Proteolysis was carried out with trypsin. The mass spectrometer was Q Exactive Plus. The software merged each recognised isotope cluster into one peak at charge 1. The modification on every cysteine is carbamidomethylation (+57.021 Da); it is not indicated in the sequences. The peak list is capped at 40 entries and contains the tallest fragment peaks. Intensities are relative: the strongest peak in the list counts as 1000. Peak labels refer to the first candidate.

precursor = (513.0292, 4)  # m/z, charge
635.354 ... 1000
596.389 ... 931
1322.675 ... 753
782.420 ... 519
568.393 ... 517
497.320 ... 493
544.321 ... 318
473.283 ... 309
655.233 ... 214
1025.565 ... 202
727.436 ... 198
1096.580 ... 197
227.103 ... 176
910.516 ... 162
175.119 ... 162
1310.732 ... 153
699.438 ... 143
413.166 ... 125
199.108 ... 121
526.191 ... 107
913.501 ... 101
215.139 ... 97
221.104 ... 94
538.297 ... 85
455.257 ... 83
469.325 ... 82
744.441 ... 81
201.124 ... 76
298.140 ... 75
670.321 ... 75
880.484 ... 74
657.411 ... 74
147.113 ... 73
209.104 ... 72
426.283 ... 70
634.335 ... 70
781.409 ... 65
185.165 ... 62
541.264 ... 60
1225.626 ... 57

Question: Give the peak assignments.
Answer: y5 635.354 | b6 596.389 | y11 1322.675 | y6 782.420 | a6 568.393 | b5 497.320 | b7 727.436 | y9 1096.580 | internal PE 227.103 | y7 910.516 | y1 175.119 | a7 699.438 | internal PEAD 413.166 | internal PE-CO 199.108 | y4 538.297 | a5 469.325 | internal TV 201.124 | internal PEA 298.140 | b4 426.283 | internal PEADK 541.264 | y10 1225.626

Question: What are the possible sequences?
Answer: {"RGVLAVMPEADKFPYTVR": "99%"}

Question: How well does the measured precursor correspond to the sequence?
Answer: With a calculated m/z of 513.0292, the error comes to 0.0 ppm.

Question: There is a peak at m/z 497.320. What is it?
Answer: The annotation at m/z 497.320 is b5, which stands for the first 5 residues (RGVLA), charge 1+.